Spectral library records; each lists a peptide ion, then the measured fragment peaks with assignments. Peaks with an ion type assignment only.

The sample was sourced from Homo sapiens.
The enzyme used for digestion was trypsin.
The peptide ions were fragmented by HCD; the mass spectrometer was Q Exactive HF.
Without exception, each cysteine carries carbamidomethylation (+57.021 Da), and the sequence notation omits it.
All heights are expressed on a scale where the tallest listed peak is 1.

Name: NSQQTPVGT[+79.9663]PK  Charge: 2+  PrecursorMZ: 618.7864
{129.103, 0.726} <y1-H2O>
{130.087, 0.195} <y1-NH3>
{147.113, 0.206} <y1>
{174.088, 0.315} <a2>
{202.083, 0.348} <b2>
{244.167, 0.433} <y2>
{312.132, 0.291} <b3-H2O>
{313.115, 0.205} <b3-NH3>
{330.142, 0.347} <b3>
{339.666, 0.138} <y6++>
{384.226, 0.172} <y4-H3PO4>
{482.203, 0.379} <y4>
{509.242, 0.220} <y9-H2O++>
{559.249, 0.136} <b5>
{580.347, 0.364} <y6-H3PO4>
{609.780, 0.155} <prec-H2O++>
{678.330, 0.945} <y6>
{681.396, 0.228} <y7-H3PO4>
{779.373, 1.000} <y7>
{809.451, 0.121} <y8-H3PO4>
{889.420, 0.132} <y8-H2O>
{890.405, 0.727} <y8-NH3>
{1018.461, 0.417} <y9-NH3>
Probability: 99%

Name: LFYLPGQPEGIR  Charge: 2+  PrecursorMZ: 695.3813
{120.081, 1.000} <Imm-F>
{136.076, 0.385} <Imm-Y>
{175.119, 0.277} <y1>
{233.166, 0.170} <a2>
{261.160, 0.287} <b2>
{283.142, 0.053} <int(PGQ)>
{424.221, 0.094} <b3>
{427.225, 0.060} <y8++>
{571.321, 0.061} <y5>
{756.395, 0.043} <y7>
{853.451, 0.456} <y8>
{966.530, 0.067} <y9>
{1111.574, 0.357} <y10-H2O>
{1129.597, 0.038} <y10>
Probability: 99%

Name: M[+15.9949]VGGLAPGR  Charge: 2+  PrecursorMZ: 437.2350
{112.087, 0.070} <Imm-R-NH3>
{158.092, 0.198} <y1-NH3>
{175.119, 1.000} <y1>
{183.112, 0.081} <b2-CH4SO>
{219.116, 0.456} <a2>
{232.139, 0.050} <y2>
{247.110, 0.092} <b2>
{312.165, 0.088} <y3-NH3>
{329.192, 0.209} <y3>
{400.226, 0.098} <y4>
{513.308, 0.039} <y5>
{570.335, 0.134} <y6>
{627.356, 0.613} <y7>
{726.421, 0.072} <y8>
Probability: 99%